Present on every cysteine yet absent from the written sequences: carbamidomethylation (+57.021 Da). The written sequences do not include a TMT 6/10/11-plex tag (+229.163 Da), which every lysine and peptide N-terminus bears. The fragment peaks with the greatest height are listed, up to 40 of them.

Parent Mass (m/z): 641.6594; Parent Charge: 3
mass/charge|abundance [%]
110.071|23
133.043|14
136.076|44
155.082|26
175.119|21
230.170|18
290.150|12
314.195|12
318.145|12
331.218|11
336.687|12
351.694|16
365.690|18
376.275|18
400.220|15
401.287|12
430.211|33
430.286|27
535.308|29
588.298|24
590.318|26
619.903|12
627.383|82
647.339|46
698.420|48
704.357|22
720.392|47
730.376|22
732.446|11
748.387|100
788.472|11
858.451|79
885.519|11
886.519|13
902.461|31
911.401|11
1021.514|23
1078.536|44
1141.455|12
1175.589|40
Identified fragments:
133.043,imm(C(cam))
136.076,imm(Y)
155.082,internal PG
175.119,y1
230.170,tag ion
314.195,y5^2+
318.145,internal PGY
331.218,b1
401.287,y3
430.286,b2
588.298,y10^2+
590.318,b3
627.383,y5
647.339,b4
698.420,y6
720.392,a5
730.376,b5-H2O
748.387,b5
858.451,y7
902.461,b7
1021.514,y8
1078.536,y9
1175.589,y10
Possible identities: {"TVCGTPGYCAPEILR": "very high"}
Mods: only the fixed ones
Calculated monoisotopic mass: 1921.9593 Da
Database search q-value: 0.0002
Observed mass: 1921.956 Da

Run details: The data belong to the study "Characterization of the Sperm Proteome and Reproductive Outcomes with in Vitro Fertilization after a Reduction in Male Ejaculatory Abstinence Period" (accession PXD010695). Sample: Homo sapiens. For digestion, trypsin was used. Fragment spectra were generated by HCD and measured on Orbitrap Fusion.